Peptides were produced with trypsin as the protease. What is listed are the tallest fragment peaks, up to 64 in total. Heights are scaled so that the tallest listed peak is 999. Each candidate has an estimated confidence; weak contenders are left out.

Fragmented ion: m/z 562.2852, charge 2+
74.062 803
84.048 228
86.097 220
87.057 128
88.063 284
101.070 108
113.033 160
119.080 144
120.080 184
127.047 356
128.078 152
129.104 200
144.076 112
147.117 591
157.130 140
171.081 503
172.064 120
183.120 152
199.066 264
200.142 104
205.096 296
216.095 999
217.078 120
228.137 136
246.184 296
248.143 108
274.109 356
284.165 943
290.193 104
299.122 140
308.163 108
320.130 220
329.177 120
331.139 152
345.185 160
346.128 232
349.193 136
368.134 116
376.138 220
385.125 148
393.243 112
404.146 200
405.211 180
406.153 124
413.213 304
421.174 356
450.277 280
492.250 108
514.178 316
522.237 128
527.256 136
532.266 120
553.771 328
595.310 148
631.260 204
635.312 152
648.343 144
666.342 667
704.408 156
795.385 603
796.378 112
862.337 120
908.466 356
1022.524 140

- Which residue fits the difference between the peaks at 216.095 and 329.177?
  The spacing of 113.082 matches leucine or isoleucine (L/I), whose residue mass is 113.084.

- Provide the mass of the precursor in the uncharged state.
  A neutral mass of 1122.556 Da follows from (m/z − 1.00728) × 2.

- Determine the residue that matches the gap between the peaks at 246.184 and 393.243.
  The gap amounts to 147.059; the matching residue is phenylalanine (F) at residue mass 147.068.

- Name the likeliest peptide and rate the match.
  TNLETDGFVK, probability 99%

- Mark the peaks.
  74.062 a1, 86.097 Imm-L/I, 87.057 Imm-N, 120.080 Imm-F, 129.104 y1-H2O, 147.117 y1, 199.066 b2-NH3, 216.095 b2, 246.184 y2, 329.177 b3, 346.128 int ETD, 393.243 y3, 421.174 int TDGF, 450.277 y4, 553.771 precursor-NH3²⁺, 648.343 y6-H2O, 666.342 y6, 795.385 y7, 796.378 y7 isotope, 908.466 y8, 1022.524 y9